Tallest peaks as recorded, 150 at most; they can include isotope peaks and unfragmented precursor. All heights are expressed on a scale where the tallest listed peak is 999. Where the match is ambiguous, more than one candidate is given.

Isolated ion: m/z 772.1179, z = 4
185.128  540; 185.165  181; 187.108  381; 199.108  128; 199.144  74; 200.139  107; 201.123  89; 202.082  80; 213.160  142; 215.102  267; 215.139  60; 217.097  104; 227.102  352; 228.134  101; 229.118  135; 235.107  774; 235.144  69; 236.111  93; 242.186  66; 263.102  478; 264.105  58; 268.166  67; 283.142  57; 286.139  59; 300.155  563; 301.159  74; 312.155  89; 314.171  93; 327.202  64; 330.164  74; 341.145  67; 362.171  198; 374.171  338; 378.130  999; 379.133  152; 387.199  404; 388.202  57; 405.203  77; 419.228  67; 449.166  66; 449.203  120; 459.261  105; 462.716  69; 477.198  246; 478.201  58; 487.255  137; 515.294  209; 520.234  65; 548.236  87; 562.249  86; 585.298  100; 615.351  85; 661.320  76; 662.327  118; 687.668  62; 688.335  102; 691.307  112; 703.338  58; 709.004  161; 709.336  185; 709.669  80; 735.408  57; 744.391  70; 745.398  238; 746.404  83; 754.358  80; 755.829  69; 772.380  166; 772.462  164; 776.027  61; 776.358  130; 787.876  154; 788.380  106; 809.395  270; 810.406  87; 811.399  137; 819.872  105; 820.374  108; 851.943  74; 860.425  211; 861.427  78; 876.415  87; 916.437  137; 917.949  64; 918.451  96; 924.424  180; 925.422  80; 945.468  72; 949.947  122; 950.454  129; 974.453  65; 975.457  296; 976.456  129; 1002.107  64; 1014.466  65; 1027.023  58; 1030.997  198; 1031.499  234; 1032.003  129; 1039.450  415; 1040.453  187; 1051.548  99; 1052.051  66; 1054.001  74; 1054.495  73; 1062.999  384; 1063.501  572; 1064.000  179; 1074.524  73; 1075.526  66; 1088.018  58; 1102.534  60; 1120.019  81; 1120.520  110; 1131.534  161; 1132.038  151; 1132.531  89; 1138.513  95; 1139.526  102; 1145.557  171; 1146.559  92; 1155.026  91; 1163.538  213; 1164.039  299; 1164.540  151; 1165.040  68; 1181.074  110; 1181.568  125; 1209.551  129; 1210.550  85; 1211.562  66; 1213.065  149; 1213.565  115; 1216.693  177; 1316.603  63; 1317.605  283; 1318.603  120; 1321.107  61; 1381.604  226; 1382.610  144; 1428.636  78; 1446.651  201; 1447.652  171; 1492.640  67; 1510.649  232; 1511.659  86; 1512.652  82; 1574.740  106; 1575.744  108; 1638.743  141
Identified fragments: 387.199 = y3 +PDR; 515.294 = y4 +K; 662.327 = y5 +M[+15.9949]; 809.395 = y6 +F; 405.203 = y6++; 924.424 = y7 +D; 462.716 = y7++; 1039.450 = y8 +D; 520.234 = y8++; 1138.513 = y9 +V; 1209.551 = y10 +A; 1381.604 = y12 +GD; 691.307 = y12++; 1510.649 = y13 +E; 755.829 = y13++; 1638.743 = y14 +K; 819.872 = y14++; 876.415 = y15++ +L; 949.947 = y16++ +F; 1014.466 = y17++ +E; 1062.999 = y18++ +P; 709.004 = y18+++; 1120.019 = y19++ +N; 1163.538 = y20++ +S; 776.027 = y20+++; 1213.065 = y21++ +V; 754.358 = y26++++; 185.128 = b2 +AI; 300.155 = b3 +D; 562.249 = b5 +FD; 661.320 = b6 +V; 745.398 = y6-CH4SO; 860.425 = y7-CH4SO; 975.457 = y8-CH4SO; 1074.524 = y9-CH4SO; 1145.557 = y10-CH4SO; 1446.651 = y13-CH4SO; 1492.640 = y13-H2O; 1574.740 = y14-CH4SO; 787.876 = y14-CH4SO++; 917.949 = y16-CH4SO++; 1030.997 = y18-CH4SO++; 1054.001 = y18-H2O++; 1088.018 = y19-CH4SO++; 1131.534 = y20-CH4SO++; 1155.026 = y20-NH3++; 1181.074 = y21-CH4SO++; 1316.603 = b12-H2O; 1317.605 = b12-NH3; 286.139 = internal DAV; 314.171 = internal DVV; 341.145 = internal NPE; 362.171 = internal FDV; 374.171 = internal PEF; 378.130 = internal DFD; 477.198 = internal DFDV; 487.255 = internal PEFL; 615.351 = internal PEFLK; 744.391 = internal PEFLKE; 301.159 = b3 isotope; 379.133 = internal DFD isotope; 388.202 = y3 isotope; 478.201 = internal DFDV isotope; 709.336 = y18+++ isotope; 709.669 = y18+++ 2nd isotope; 746.404 = y6-CH4SO isotope; 776.358 = y20+++ isotope; 788.380 = y14-CH4SO++ isotope; 810.406 = y6 isotope; 820.374 = y14++ isotope; 861.427 = y7-CH4SO isotope; 918.451 = y16-CH4SO++ isotope; 925.422 = y7 isotope; 950.454 = y16++ isotope; 976.456 = y8-CH4SO isotope; 1031.499 = y18-CH4SO++ isotope; 1032.003 = y18-CH4SO++ 2nd isotope; 1040.453 = y8 isotope; 1054.495 = y18-H2O++ isotope; 1063.501 = y18++ isotope; 1064.000 = y18++ 2nd isotope; 1075.526 = y9-CH4SO isotope; 1120.520 = y19++ isotope; 1132.038 = y20-CH4SO++ isotope; 1132.531 = y20-CH4SO++ 2nd isotope; 1139.526 = y9 isotope; 1146.559 = y10-CH4SO isotope; 1164.039 = y20++ isotope; 1164.540 = y20++ 2nd isotope; 1165.040 = y20++ 3rd isotope; 1181.568 = y21-CH4SO++ isotope; 1210.550 = y10 isotope; 1211.562 = y10 2nd isotope; 1213.565 = y21++ isotope; 1318.603 = b12-NH3 isotope; 1382.610 = y12 isotope; 1447.652 = y13-CH4SO isotope; 1511.659 = y13 isotope; 1512.652 = y13 2nd isotope; 1575.744 = y14-CH4SO isotope
Best hit: AIDFDVVSNPEFLKEGDAVDDFM[+15.9949]KPDR
How sure: near certain, 99%
Monoisotopic mass: 3084.4386 Da | Error: +1.3 ppm | Intensity explained: 71% | Backbone bonds with an ion: 22 of 26 | Residues whose order the peaks leave open: F4-D5, G16-D17, P25-R27

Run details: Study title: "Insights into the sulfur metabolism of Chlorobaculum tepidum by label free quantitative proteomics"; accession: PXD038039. The sample comes from Chlorobaculum tepidum TLS. Conditions of this sample: material: whole cell lysate; time: 20 hours post incubation. Digestion of the proteins employed trypsin. The fragments were produced by HCD.